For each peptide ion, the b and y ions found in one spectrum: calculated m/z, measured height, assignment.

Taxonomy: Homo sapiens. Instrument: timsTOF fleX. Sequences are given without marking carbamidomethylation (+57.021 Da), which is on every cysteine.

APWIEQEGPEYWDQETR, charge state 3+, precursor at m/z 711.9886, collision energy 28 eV
355.176  0.21 (b3); 405.209  0.30 (y3); 417.691  0.26 (y6 2+); 468.261  0.21 (b4); 499.222  0.35 (y7 2+); 533.268  0.21 (y4); 597.303  0.18 (b5); 612.270  0.49 (y9 2+); 640.781  0.36 (y10 2+); 648.295  0.70 (y5);
725.362  0.09 (b6); 769.331  0.24 (y12 2+); 833.853  0.16 (y13 2+); 834.374  1.00 (y6); 854.404  0.19 (b7); 911.426  0.36 (b8); 983.434  0.21 (y15 2+); 997.437  0.31 (y7); 1126.480  0.16 (y8); 1137.521  0.51 (b10);
1223.533  0.17 (y9); 1280.554  0.14 (y10); 1300.584  0.20 (b11); 1409.597  0.16 (y11)

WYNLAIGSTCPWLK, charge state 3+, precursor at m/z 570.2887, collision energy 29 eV
260.197  0.09 (y2); 350.150  0.22 (b2); 402.707  0.44 (y6 2+); 446.223  0.22 (y7 2+); 446.276  0.13 (y3); 464.193  0.48 (b3); 531.276  0.28 (y9 2+); 543.329  0.55 (y4); 566.795  0.15 (y10 2+); 577.277  0.36 (b4);
648.314  1.00 (b5); 703.360  0.80 (y5); 761.398  0.29 (b6); 804.407  0.55 (y6); 818.420  0.22 (b7); 891.439  0.47 (y7); 948.461  0.98 (y8); 1061.545  0.15 (y9); 1132.582  0.18 (y10)

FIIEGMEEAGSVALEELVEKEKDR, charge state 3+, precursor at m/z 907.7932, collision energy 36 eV
261.160  0.48 (b2); 374.244  0.66 (b3); 503.286  0.61 (b4); 560.308  0.38 (b5); 637.833  1.00 (y10 2+); 691.348  0.38 (b6); 729.894  0.40 (y12 2+); 804.421  0.22 (y6); 820.391  0.36 (b7); 822.944  0.38 (y14 2+);
851.455  0.77 (y15 2+); 886.973  0.38 (y16 2+); 949.434  0.45 (b8); 951.494  0.74 (y17 2+); 1016.016  0.42 (y18 2+); 1020.471  0.36 (b9); 1081.536  0.58 (y19 2+); 1110.047  0.89 (y20 2+); 1152.569  0.70 (b21 2+); 1174.568  0.41 (y21 2+);
1231.110  0.46 (y22 2+); 1287.652  0.46 (y23 2+); 1557.848  0.36 (y13)

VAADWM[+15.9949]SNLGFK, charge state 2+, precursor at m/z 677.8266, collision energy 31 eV
351.203  1.00 (y3); 578.330  0.41 (y5); 690.292  0.26 (b6); 812.397  0.40 (y7); 998.476  0.17 (y8); 1004.451  0.29 (b9); 1113.503  0.50 (y9); 1184.541  0.26 (y10); 1255.578  0.25 (y11)

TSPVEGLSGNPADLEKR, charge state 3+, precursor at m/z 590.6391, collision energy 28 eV
414.732  0.34 (y7 2+); 432.257  0.06 (y3); 471.754  0.29 (y8 2+); 500.265  0.36 (y9 2+); 543.781  0.39 (y10 2+); 545.341  0.36 (y4); 600.323  0.56 (y11 2+); 628.833  0.33 (y12 2+); 660.367  0.40 (y5); 684.356  0.31 (b7);
693.355  1.00 (y13 2+); 731.405  0.25 (y6); 742.889  0.41 (y14 2+); 771.388  0.37 (b8); 791.415  0.56 (y15 2+); 828.457  0.30 (y7); 834.931  0.27 (y16 2+); 942.453  0.22 (b10); 999.522  0.28 (y9); 1086.554  0.20 (y10)

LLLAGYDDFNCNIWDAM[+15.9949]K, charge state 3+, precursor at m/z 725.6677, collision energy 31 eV
227.175  0.36 (b2); 294.148  0.25 (y2); 333.649  0.47 (y5 2+); 340.259  0.27 (b3); 365.185  0.31 (y3); 411.297  0.28 (b4); 480.212  0.11 (y4); 527.228  0.38 (y8 2+); 584.250  0.46 (y9 2+); 631.381  0.14 (b6);
657.784  0.51 (y10 2+); 666.292  1.00 (y5); 746.408  0.37 (b7); 779.376  0.28 (y6); 861.435  0.44 (b8); 893.419  0.16 (y7); 918.372  0.39 (y15 2+); 974.914  0.47 (y16 2+); 1008.504  0.38 (b9); 1053.449  0.34 (y8);
1122.547  0.29 (b10); 1282.577  0.30 (b11); 1509.704  0.21 (b13)

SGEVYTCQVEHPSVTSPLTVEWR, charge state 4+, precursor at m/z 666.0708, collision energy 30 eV
274.103  0.25 (b3); 361.198  0.39 (y2); 373.172  0.39 (b4); 450.751  0.54 (y7 2+); 490.241  0.44 (y3); 536.235  0.29 (b5); 589.309  0.04 (y4); 637.283  0.21 (b6); 690.357  1.00 (y5); 737.817  0.27 (b13 2+);
803.441  0.39 (y6); 837.875  0.24 (b15 2+); 881.391  0.05 (b16 2+); 900.494  0.19 (y7); 932.981  0.50 (y16 2+); 987.526  0.25 (y8); 1012.997  0.45 (y17 2+); 1024.440  0.35 (b9)

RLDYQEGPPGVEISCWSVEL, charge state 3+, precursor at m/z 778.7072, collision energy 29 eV
261.145  0.83 (y2); 360.213  0.65 (y3); 403.196  0.53 (b6 2+); 480.233  0.36 (b8 2+); 606.804  0.67 (b11 2+); 633.324  0.43 (y5); 671.325  0.51 (b12 2+); 676.341  0.29 (b5); 727.867  1.00 (b13 2+); 771.383  0.62 (b14 2+);
793.355  0.54 (y6); 805.384  0.61 (b6); 851.399  0.76 (b15 2+); 862.405  0.59 (b7); 880.387  0.44 (y7); 944.438  0.65 (b16 2+); 987.954  0.70 (b17 2+); 993.471  0.34 (y8); 1037.489  0.45 (b18 2+); 1102.010  0.08 (b19 2+);
1113.532  0.35 (b10); 1122.514  0.35 (y9); 1212.601  0.52 (b11); 1341.643  0.29 (b12)

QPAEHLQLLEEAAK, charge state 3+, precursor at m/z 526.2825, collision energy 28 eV
218.150  0.75 (y2); 418.230  0.43 (y4); 547.272  1.00 (y5); 576.325  0.62 (y10 2+); 660.356  0.43 (y6); 676.341  0.35 (b6); 676.364  0.71 (y12 2+); 724.891  0.46 (y13 2+); 773.440  0.52 (y7); 901.499  0.49 (y8);
1014.583  0.40 (y9)

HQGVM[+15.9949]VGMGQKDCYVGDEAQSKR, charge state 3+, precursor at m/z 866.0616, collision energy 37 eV
266.125  0.61 (b2); 668.318  0.28 (b6); 804.342  1.00 (b14 2+); 853.876  0.81 (b15 2+); 890.433  0.97 (y8); 964.933  0.86 (y17 2+); 989.501  0.45 (y9); 1039.940  0.84 (b19 2+); 1087.985  0.46 (y19 2+); 1166.030  0.67 (y21 2+)

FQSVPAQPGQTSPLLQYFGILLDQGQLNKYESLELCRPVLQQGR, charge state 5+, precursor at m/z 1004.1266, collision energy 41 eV
276.134  1.00 (b2); 363.166  0.64 (b3); 462.235  0.58 (b4); 559.287  0.55 (b5); 630.325  0.43 (b6); 758.383  0.94 (b7); 778.422  0.62 (y13 2+); 924.475  0.71 (y15 2+); 1040.516  0.39 (b10); 1113.595  0.76 (y9);
1141.564  0.07 (b11); 1194.626  0.79 (y20 2+); 1228.596  0.34 (b12); 1316.169  0.46 (y22 2+)

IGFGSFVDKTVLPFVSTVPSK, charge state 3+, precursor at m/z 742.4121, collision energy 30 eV
331.198  0.52 (y3); 430.266  0.44 (y4); 481.271  0.72 (y9 2+); 531.314  0.52 (y5); 537.813  1.00 (y10 2+); 576.308  0.83 (b11 2+); 618.346  0.26 (y6); 632.850  0.72 (b12 2+); 708.372  0.55 (b7); 717.414  0.40 (y7);
823.398  0.36 (b8); 864.483  0.47 (y8); 898.485  0.34 (b17 2+); 926.017  0.49 (y17 2+); 951.493  0.53 (b9); 961.535  0.54 (y9); 1028.062  0.35 (y19 2+); 1052.541  0.35 (b10); 1056.572  0.76 (y20 2+); 1074.619  0.25 (y10);
1151.609  0.16 (b11); 1264.694  0.16 (b12)

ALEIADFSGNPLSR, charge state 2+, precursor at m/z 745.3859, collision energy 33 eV
314.171  0.87 (b3); 427.255  0.07 (b4); 472.288  0.52 (y4); 498.292  0.08 (b5); 586.331  0.42 (y5); 613.319  1.00 (b6); 643.352  0.80 (y6); 730.384  0.62 (y7); 760.388  0.63 (b7); 847.420  0.36 (b8);
877.453  0.42 (y8); 992.480  0.48 (y9); 1018.484  0.23 (b10); 1063.517  0.76 (y10); 1176.601  0.32 (y11); 1228.621  0.18 (b12); 1315.653  0.34 (b13)